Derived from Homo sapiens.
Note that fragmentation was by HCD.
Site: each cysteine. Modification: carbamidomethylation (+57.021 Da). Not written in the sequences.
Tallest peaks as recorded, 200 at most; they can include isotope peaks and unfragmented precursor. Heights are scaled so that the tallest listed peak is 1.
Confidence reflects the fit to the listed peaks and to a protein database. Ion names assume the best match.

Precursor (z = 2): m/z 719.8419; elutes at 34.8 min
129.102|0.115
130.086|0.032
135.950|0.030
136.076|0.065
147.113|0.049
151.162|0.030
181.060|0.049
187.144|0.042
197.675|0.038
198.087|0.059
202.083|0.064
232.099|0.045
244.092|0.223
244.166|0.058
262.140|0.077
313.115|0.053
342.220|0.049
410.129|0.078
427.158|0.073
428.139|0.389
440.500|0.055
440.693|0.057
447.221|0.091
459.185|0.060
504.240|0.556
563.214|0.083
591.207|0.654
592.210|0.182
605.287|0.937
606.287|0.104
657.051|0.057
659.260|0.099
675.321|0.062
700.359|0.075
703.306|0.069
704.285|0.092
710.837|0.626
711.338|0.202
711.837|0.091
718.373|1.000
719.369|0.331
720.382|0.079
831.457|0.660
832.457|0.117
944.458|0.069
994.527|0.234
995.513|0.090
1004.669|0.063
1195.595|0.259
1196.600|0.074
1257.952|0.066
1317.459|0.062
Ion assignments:
147.11 → y1 +K
262.14 → y2 +D
447.22 → y4 +GQ
504.24 → y5 +G
605.29 → y6 +T
831.46 → y8 +LL
994.53 → y9 +Y
1195.60 → y11 +SN
244.09 → b2 +QD
129.10 → y1-H2O
130.09 → y1-NH3
700.36 → y7-H2O
313.12 → b3-H2O
427.16 → b4-H2O
428.14 → b4-NH3
591.21 → b5-NH3
703.31 → b6-H2O
704.29 → b6-NH3
710.84 → precursor-H2O++
202.08 → SN internal
136.08 → immonium Y
592.21 → b5-NH3 isotope
606.29 → y6 isotope
711.34 → precursor-H2O++ isotope
711.84 → precursor-H2O++ 2nd isotope
832.46 → y8 isotope
1196.60 → y11 isotope
Proposed sequence: QDSNYLLTGGQDK (0.99)
Modified residues: none
Mass error: -3.0 ppm
Bonds covered: 8 of 12